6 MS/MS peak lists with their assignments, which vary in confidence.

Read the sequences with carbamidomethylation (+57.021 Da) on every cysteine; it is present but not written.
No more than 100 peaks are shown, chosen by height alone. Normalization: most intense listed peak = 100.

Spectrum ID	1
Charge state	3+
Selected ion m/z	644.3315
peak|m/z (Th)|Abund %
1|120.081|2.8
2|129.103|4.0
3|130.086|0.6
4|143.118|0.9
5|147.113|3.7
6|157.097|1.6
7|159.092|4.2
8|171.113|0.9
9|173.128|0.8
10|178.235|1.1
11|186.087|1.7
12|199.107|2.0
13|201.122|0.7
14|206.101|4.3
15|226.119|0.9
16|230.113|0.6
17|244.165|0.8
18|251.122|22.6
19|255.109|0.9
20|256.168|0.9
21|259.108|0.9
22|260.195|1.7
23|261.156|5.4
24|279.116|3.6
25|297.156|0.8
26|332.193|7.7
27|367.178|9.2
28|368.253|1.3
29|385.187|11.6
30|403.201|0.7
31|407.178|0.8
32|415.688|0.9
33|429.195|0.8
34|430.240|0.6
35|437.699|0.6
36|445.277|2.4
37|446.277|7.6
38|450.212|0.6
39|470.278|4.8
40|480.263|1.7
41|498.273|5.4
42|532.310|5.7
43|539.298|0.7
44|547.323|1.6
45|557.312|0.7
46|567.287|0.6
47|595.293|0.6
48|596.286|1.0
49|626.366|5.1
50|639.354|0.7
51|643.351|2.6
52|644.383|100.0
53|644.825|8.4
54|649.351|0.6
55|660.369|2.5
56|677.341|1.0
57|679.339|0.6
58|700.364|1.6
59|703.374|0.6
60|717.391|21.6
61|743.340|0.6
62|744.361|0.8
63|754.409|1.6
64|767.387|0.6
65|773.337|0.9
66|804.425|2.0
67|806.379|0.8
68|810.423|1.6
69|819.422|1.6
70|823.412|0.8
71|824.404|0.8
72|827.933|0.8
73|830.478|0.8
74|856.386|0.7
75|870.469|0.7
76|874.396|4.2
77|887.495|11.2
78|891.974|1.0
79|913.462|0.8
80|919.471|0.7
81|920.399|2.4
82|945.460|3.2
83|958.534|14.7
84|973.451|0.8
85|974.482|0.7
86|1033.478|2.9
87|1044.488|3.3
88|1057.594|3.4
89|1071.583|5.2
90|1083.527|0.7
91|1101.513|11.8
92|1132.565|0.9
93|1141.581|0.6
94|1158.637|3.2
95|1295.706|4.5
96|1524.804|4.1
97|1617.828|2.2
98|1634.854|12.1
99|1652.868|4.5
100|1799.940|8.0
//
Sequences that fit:
  MFQTQHTVAGIGQSIANK	99%
Marked peaks:
120.081,immonium F
129.103,y1-H2O
130.086,y1-NH3
143.118,int VA-CO
147.113,y1
171.113,int VA
173.128,int TV-CO
186.087,int GQ
201.122,int TV
230.113,int QT
251.122,a2
261.156,y2
279.116,b2
332.193,y3
407.178,b3
437.699,b7++
445.277,y4
532.310,y5
639.354,y13-H2O++
660.369,y6
700.364,y7-NH3
703.374,y14-H2O++
717.391,y7
773.337,b6
830.478,y8
856.386,b7-H2O
870.469,y9-NH3
874.396,b7
887.495,y9
891.974,y17-NH3++
945.460,a8
958.534,y10
973.451,b8
1044.488,b9
1057.594,y11
1101.513,b10
1158.637,y12
1295.706,y13
1524.804,y15
1634.854,y16-H2O
1652.868,y16
1799.940,y17

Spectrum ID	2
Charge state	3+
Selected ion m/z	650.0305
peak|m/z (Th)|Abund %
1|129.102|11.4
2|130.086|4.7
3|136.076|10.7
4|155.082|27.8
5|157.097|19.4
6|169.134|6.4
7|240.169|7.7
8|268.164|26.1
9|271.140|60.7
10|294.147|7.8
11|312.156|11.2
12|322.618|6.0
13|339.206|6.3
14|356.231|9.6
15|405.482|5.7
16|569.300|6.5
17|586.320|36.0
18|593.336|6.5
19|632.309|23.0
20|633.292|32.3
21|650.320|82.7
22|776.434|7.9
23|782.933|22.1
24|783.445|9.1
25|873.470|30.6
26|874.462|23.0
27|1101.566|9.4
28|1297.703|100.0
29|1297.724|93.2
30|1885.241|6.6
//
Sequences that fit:
  GVNLPGIPVDLPAVSEKDK	55%
  GVNLPGLPVDLPAVSEKDK	35%
Marked peaks under the best match:
129.102,a2
130.086,y1-NH3
155.082,int PG
157.097,b2
268.164,int LPG
271.140,b3
312.156,int PVD
782.933,y15++
873.470,y8
1297.703,y12

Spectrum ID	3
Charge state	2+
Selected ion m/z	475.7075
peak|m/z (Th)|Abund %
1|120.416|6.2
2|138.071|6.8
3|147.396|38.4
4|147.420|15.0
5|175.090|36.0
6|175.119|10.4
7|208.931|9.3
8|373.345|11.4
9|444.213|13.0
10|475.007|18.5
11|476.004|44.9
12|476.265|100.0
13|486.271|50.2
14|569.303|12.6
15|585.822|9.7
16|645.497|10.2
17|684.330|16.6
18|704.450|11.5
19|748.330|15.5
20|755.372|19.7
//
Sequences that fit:
  MADM(ox)PVDR	85%
Marked peaks:
175.090,a2
175.119,y1
486.271,y4
569.303,y5-CH4SO
684.330,y6-CH4SO
748.330,y6
755.372,y7-CH4SO

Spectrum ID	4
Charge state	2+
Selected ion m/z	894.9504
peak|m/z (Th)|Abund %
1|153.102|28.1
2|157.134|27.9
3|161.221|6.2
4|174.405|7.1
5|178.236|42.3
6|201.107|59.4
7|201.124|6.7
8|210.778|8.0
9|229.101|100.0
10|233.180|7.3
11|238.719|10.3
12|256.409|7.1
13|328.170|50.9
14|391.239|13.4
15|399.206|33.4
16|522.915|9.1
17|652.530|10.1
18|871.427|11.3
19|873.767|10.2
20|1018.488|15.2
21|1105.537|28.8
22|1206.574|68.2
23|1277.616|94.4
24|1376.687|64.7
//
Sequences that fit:
  AIPMVATSFSTYELMK	90%
Marked peaks:
157.134,a2
201.107,int PM-CO
229.101,int PM
328.170,int PMV
391.239,y3
399.206,int PMVA
871.427,y7
1018.488,y8
1105.537,y9
1206.574,y10
1277.616,y11
1376.687,y12

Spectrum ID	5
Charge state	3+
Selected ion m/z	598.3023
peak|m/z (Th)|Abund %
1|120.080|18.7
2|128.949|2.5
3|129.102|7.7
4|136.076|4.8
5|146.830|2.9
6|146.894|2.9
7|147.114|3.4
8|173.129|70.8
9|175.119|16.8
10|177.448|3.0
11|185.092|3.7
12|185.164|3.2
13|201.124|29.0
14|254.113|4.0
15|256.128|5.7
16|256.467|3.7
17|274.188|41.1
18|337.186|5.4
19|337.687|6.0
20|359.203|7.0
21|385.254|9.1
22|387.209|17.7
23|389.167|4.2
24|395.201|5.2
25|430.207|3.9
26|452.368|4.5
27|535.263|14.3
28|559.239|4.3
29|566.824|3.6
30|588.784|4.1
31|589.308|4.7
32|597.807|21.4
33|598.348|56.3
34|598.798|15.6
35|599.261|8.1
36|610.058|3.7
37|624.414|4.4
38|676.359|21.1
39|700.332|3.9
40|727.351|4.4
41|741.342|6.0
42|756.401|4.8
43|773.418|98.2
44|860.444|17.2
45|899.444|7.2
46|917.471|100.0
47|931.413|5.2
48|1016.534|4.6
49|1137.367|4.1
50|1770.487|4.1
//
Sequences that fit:
  TVSSVDSTVGSPSSIDVR	90%
Marked peaks:
173.129,a2
175.119,y1
185.092,int SP
201.124,b2
274.188,y2
387.209,y7++
389.167,int SSVD
676.359,y6
756.401,y7-NH3
773.418,y7
860.444,y8
899.444,y9-H2O
917.471,y9
1016.534,y10

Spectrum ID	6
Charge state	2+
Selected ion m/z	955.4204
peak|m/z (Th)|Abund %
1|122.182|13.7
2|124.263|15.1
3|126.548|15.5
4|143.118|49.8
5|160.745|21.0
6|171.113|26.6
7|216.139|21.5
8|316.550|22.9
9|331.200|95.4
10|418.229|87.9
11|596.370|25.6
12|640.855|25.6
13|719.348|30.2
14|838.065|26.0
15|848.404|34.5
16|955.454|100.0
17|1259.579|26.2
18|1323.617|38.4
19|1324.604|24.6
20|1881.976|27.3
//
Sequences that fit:
  GIDGDEGSAM(ox)LEDSVSPSK	90%
Marked peaks:
143.118,a2
171.113,b2
331.200,y3
418.229,y4
719.348,y7
848.404,y8
1323.617,y13

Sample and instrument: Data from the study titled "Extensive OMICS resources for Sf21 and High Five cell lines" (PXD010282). Organisms in this study: Spodoptera frugiperda and Trichoplusia ni. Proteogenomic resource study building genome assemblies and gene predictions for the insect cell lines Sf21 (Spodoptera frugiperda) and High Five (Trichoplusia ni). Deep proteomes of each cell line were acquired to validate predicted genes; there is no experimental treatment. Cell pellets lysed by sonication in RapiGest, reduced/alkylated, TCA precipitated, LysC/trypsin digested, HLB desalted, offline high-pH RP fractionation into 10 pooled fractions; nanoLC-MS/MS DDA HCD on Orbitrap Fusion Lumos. Enzyme used for proteolysis: trypsin. Multiply charged fragments may be listed at their singly charged m/z, since the data were charge-deconvoluted.